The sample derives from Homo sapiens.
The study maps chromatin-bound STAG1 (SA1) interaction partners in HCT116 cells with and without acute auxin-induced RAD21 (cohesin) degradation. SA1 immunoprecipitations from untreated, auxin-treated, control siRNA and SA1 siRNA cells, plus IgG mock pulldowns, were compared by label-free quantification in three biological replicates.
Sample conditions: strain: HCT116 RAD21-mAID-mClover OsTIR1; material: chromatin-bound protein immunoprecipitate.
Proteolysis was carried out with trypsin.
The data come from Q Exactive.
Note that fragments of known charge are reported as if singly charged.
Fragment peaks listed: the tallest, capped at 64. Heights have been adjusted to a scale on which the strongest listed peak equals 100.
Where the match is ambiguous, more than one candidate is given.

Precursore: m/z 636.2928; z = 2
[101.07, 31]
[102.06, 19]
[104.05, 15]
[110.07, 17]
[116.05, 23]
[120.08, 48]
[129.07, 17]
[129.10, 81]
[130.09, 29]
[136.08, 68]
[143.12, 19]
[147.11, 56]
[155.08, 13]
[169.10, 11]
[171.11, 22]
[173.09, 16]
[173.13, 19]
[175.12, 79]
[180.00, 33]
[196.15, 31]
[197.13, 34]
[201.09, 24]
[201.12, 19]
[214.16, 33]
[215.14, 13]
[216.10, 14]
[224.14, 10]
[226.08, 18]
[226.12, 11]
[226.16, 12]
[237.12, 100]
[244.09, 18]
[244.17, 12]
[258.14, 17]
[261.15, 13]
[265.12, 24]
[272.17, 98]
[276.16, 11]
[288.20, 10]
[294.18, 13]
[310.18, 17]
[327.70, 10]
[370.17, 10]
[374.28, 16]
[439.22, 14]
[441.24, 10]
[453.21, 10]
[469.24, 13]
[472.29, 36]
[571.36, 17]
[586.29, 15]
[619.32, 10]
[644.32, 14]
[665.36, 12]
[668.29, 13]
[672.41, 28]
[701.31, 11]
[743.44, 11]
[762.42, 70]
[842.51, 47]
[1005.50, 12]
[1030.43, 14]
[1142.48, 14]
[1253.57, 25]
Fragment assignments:
* 147.11 = y1 +K
* 276.16 = y2 +E
* 439.22 = y3 +Y
* 586.29 = y4 +F
* 701.31 = y5 +D
* 1030.43 = y8 +AEE
* 129.10 = y1-H2O
* 130.09 = y1-NH3
* 258.14 = y2-H2O
* 224.14 = b2-H2O
* 668.29 = b6-H2O
* 101.07 = a1
* 214.16 = a2
* 102.06 = Imm-E
* 120.08 = Imm-F
* 136.08 = Imm-Y
Best match: QIAEEDFYEK
Chance of being right: 0.99
PTMs: none; Precursor error: -0.6 ppm; Explained intensity: 29%; Bonds covered: 6 of 9; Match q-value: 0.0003; Measured neutral mass: 1270.571 Da